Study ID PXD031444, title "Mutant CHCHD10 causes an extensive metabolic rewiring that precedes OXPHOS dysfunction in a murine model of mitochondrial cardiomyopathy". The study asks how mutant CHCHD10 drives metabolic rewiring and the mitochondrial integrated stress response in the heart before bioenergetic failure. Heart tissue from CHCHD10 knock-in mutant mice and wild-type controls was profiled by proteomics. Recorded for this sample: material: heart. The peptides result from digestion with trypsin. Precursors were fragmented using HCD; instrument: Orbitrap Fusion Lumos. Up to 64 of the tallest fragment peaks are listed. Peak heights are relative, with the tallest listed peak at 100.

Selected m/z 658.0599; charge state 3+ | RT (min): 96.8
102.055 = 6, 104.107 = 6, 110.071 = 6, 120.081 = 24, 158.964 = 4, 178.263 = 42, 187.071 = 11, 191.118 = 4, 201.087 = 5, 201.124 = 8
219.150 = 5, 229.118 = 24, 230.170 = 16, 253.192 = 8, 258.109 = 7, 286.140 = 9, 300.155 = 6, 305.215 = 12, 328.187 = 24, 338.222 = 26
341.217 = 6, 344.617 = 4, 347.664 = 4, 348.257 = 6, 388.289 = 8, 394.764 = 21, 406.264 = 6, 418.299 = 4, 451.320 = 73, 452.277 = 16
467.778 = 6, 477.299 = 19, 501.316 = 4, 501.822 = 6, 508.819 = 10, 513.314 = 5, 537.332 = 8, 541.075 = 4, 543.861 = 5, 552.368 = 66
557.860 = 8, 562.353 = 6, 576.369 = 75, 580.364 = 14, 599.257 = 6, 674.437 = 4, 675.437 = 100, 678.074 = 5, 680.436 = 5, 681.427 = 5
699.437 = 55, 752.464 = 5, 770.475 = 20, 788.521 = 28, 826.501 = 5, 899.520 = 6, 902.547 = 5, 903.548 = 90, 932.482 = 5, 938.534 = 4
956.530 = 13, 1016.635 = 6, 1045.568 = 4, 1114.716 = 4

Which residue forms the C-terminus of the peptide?
K, lysine.

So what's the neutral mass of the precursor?
Result 1971.158 Da; calc: (m/z − 1.00728) × 3.

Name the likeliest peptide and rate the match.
{"(tmtpro)-TAVVIDLGEAFTK(tmtpro)": 0.99}

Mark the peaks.
675.44 b4
903.55 b6
576.37 b3
451.32 y1
552.37 y2
699.44 y3
788.52 b5
229.12 internal-ID
328.19 internal-VID
120.08 imm. F
770.48 y4
477.30 b2
956.53 y6
305.22 intact tag
187.07 internal-GE
286.14 internal-DLG
201.12 internal-ID-28
258.11 internal-GEA
300.16 internal-LGE
341.22 y3-18(2+)
899.52 y5
1016.64 b7
102.06 imm. E
406.26 b1
681.43 y3-18
752.46 y4-18
201.09 internal-EA
938.53 y6-18